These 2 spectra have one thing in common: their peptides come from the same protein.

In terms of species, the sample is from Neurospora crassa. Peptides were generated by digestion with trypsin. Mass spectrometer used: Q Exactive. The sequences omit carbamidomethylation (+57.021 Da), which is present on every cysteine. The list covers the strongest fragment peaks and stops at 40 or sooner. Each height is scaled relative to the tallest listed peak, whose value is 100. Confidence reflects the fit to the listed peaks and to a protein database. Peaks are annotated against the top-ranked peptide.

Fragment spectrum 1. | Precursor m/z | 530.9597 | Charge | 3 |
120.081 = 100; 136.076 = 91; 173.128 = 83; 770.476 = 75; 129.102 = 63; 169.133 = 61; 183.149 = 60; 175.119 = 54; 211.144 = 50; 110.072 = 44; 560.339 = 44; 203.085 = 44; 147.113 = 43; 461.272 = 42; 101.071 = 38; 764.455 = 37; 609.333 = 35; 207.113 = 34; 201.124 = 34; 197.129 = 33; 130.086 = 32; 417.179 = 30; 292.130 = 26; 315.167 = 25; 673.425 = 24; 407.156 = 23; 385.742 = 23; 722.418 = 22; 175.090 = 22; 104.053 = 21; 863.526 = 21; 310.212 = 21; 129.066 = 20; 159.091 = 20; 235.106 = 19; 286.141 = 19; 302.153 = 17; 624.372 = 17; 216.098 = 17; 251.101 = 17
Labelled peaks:
- 147.113: y1
- 461.272: y4
- 560.339: y5
- 673.425: y6
- 770.476: y7
- 385.742: y7 2+
- 203.085: b2
- 302.153: b3
- 417.179: b4
- 129.102: y1-H2O
- 130.086: y1-NH3
- 175.090: a2
- 286.141: internal-AVD
- 310.212: internal-PLV
- 315.167: internal-VTN
- 407.156: internal-DYQ
- 624.372: internal-PLVTNV
- 101.071: imm Q
- 104.053: imm M
- 136.076: imm Y
Candidates: {"MAVDYQIPLVTNVK": "secure"}

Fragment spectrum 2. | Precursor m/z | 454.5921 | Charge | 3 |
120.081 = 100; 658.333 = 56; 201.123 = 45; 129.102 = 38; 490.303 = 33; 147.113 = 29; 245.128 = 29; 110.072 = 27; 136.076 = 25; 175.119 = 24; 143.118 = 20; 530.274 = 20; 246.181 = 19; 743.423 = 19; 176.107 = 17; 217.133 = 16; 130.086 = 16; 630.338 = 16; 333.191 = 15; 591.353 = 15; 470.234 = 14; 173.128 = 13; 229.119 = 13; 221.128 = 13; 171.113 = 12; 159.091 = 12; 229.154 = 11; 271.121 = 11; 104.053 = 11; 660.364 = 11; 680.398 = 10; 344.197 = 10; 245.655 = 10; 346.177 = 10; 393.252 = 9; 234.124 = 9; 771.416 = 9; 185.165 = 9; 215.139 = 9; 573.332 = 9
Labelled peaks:
- 147.113: y1
- 246.181: y2
- 393.252: y3
- 490.303: y4
- 245.655: y4 2+
- 591.353: y5
- 201.123: b3 2+
- 530.274: b4
- 658.333: b6
- 771.416: b7
- 129.102: y1-H2O
- 130.086: y1-NH3
- 229.154: y2-NH3
- 573.332: y5-H2O
- 271.121: b2-NH3
- 630.338: a6
- 743.423: a7
- 143.118: internal-GI-CO
- 171.113: internal-GI
- 215.139: internal-IT
- 217.133: internal-PF-CO
- 245.128: internal-PF
- 344.197: internal-PFV
- 346.177: internal-TPF
- 104.053: imm M
- 120.081: imm F
Candidates: {"MRLEAGITPFVK": "secure"}

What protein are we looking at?
Multifunctional protein pyr-3 (pyr-3, Q7S8A6).